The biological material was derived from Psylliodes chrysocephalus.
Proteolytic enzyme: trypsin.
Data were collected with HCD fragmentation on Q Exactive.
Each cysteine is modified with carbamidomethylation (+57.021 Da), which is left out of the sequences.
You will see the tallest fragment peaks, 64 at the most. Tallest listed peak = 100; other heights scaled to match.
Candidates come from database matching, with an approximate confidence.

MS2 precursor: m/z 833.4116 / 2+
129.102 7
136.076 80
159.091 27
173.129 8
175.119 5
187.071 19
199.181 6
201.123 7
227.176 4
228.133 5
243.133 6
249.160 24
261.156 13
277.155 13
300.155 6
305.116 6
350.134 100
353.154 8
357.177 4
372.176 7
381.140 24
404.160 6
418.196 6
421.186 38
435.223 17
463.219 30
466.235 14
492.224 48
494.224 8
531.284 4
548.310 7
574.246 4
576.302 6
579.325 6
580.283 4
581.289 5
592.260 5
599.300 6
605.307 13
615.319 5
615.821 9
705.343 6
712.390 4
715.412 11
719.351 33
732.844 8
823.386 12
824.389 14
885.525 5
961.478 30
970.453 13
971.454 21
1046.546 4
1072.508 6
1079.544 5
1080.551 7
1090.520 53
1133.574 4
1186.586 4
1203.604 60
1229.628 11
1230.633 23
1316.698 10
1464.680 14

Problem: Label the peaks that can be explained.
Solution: y1-H2O at 129.102, imm(Y) at 136.076, b2 at 187.071, internal IL-CO at 199.181, internal IL at 227.176, internal IN at 228.133, internal LE at 243.133, internal YI-CO at 249.160, y2 at 261.156, internal YI at 277.155, b3 at 350.134, internal EIN at 357.177, internal LEE at 372.176, y3-NH3 at 404.160, y3 at 421.186, a4 at 435.223, b4 at 463.219, y4 at 492.224, a5 at 548.310, b5 at 576.302, y5 at 605.307, b6 at 705.343, y6 at 719.351, y8 at 961.478, y9-H2O at 1072.508, y9 at 1090.520, y10-NH3 at 1186.586, y10 at 1203.604, y11 at 1316.698

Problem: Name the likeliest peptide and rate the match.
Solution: GEYILEEINIACNK - 99%

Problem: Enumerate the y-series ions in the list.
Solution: y2, y3, y4, y5, y6, y8, y9, y10 and y11.

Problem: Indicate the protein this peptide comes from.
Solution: Serine hydroxymethyltransferase (PSYICH_LOCUS1901, A0A9P0CFD9), residues 392 to 405.

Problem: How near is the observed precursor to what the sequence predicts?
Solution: The computed m/z is 833.4113; the error is therefore +0.4 ppm.

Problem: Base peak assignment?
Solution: The peak at m/z 350.134 is the ion b3, which here means the first 3 residues (GEY), charge 1+.